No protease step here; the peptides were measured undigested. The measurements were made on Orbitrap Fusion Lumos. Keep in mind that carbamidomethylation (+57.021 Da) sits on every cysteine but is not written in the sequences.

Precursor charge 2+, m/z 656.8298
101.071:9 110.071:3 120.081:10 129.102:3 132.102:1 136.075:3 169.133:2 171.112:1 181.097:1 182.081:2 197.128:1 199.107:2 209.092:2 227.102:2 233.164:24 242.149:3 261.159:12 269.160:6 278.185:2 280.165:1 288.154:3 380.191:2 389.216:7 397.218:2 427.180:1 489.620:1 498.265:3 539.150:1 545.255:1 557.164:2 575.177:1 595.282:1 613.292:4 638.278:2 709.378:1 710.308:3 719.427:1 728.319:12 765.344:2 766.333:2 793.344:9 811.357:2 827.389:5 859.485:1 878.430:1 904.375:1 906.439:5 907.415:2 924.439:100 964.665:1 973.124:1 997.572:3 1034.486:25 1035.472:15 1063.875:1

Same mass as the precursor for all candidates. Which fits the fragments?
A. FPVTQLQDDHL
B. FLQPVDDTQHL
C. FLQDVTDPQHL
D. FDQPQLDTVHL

B, i.e. FLQPVDDTQHL. How many b and y ions does each candidate match? 2 for A, 10 for B, 6 for C and 2 for D.

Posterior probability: 0.99
Ion assignments: y1 = 132.10, y2 = 269.16, y3 = 397.22, y4 = 498.27, y5 = 613.29, y6 = 728.32, y7 = 827.39, y8 = 924.44, b2 = 261.16, b3 = 389.22, y3-NH3 = 380.19, y5-H2O = 595.28, y6-H2O = 710.31, y8-NH3 = 907.42, y9-H2O = 1034.49, y9-NH3 = 1035.47, a2 = 233.16, internal PV-CO = 169.13, internal PV = 197.13, internal LQ = 242.15, internal PVDD = 427.18, Q immonium = 101.07, H immonium = 110.07, F immonium = 120.08